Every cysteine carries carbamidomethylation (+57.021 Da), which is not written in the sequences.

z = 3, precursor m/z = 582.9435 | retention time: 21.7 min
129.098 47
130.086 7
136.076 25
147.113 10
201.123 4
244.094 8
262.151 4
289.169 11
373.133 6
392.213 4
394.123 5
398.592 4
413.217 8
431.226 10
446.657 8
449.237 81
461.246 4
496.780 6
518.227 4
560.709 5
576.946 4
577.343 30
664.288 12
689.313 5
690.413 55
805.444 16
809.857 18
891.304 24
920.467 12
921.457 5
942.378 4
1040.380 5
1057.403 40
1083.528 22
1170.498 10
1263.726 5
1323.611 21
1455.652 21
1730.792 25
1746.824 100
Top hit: KYDQEYDDIKGSGTK - 99%
Formula: C75H115N19O29
Calculated mass: 1745.8108 Da
Precursor error: -1.2 ppm
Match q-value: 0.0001
Observed mass: 1745.809 Da
Residues the ladder does not order: D3-E5, S12-T14
Fragment ions:
129.098 47 unknown
130.086 7 y1-NH3
136.076 25 imm(Y)
147.113 10 y1
201.123 4 unknown
244.094 8 internal-DQ
262.151 4 unknown
289.169 11 y6 2+
373.133 6 internal-DQE
392.213 4 y4
394.123 5 internal-YDD
398.592 4 unknown
413.217 8 unknown
431.226 10 y5-H2O
446.657 8 unknown
449.237 81 y5
461.246 4 unknown
496.780 6 unknown
518.227 4 b4-NH3
560.709 5 unknown
576.946 4 prec-H2O 3+
577.343 30 unknown
664.288 12 b5
689.313 5 unknown
690.413 55 y7
805.444 16 y8
809.857 18 y14 2+
891.304 24 unknown
920.467 12 y9
921.457 5 unknown
942.378 4 b7
1040.380 5 b8-NH3
1057.403 40 b8
1083.528 22 y10
1170.498 10 b9
1263.726 5 unknown
1323.611 21 y12-NH3
1455.652 21 y13
1730.792 25 unknown
1746.824 100 prec

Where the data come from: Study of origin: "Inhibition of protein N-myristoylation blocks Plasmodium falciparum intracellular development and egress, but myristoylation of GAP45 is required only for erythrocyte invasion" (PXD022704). The sample was prepared from Plasmodium falciparum 3D7. Sample conditions: strain: 3D7; material: schizont-stage parasites (saponin-lysed infected erythrocytes); treatment: vehicle (DMSO); time: 11 hours labelling, 34 to 45 hours post-invasion; medium: RPMI 1640 with Albumax II; extract: YnMyr-labelled proteins, neutravidin enriched. Protease: trypsin. Instrument: Q Exactive.